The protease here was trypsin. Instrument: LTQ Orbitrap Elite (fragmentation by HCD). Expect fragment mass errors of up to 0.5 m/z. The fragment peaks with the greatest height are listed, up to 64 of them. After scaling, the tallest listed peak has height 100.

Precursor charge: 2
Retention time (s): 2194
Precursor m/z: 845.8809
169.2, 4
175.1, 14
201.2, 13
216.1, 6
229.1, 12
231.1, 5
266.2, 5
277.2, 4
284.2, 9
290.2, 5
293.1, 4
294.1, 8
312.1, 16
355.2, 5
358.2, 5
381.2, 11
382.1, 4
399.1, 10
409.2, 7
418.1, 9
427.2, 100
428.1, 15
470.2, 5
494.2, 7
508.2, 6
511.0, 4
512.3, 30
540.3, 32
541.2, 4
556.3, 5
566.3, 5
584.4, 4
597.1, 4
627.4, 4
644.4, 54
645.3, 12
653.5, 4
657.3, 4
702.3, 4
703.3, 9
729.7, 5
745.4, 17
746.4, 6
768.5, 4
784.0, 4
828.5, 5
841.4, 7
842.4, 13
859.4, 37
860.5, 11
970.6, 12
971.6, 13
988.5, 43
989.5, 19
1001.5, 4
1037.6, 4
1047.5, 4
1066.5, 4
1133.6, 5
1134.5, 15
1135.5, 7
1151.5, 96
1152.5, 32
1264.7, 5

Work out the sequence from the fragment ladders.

The precursor at m/z 845.8809 with charge 2+ has a neutral mass of 1689.747 Da.

Reading the y ions from the C-terminus, with water plus a proton (19.018) as the start:
y1 175.1: +156.1 = R
y2 290.2: +115.1 = D
y3 418.1: +127.9 = K/Q
y5 644.4: +226.3 = a mass that would fit E + P, or L/I + L/I
y6 745.4: +101.0 = T
y7 859.4: +114.0 = N
y8 988.5: +129.1 = E
y9 1151.5: +163.0 = Y
y10 1264.7: +113.2 = L/I
The gap from the last y ion to the whole peptide (MH+) is 426.1, which corresponds to unidentified residues

Series: b; read from: N-terminus; start: a proton (1.007):
b 312.1: +311.1 = unidentified residues
b 427.2: +115.1 = D
b 540.3: +113.1 = L/I
b 703.3: +163.0 = Y
b 1047.5: +344.2 = unidentified residues

Putting the steps together: (311.1 Da)DLYENT(226.3 Da)(K/Q)DR. This is not a full sequence. Leu and Ile weigh the same, so both are written L.

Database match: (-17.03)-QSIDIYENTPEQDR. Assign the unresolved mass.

- (-17.03)-QSI: calculated 311.148, observed 311.1
- PE: calculated 226.095, observed 226.3
Its calculated mass is 1689.748 Da, and the precursor gives 1689.747.

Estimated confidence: 99%
Fragment ions: 427.2 b(4) | 1151.5 y(9) | 644.4 y(5) | 988.5 y(8) | 859.4 y(7) | 540.3 b(5) | 1152.5 y(9) iso1 | 512.3 a(5) | 989.5 y(8) iso1 | 745.4 y(6) | 312.1 b(3) | 1134.5 y(9)-NH3 | 428.1 b(4) iso1 | 175.1 y(1) | 842.4 y(7)-NH3 | 645.3 y(5) iso1 | 970.6 y(8)-H2O | 860.5 y(7) iso1 | 399.1 a(4) | 284.2 a(3) | 703.3 b(6) | 418.1 y(3) | 294.1 b(3)-H2O | 841.4 y(7)-H2O | 409.2 b(4)-H2O | 1135.5 y(9)-NH3 iso1 | 746.4 y(6) iso1 | 1133.6 y(9)-H2O | 290.2 y(2) | 1264.7 y(10) | 1047.5 b(9) | 541.2 b(5) iso1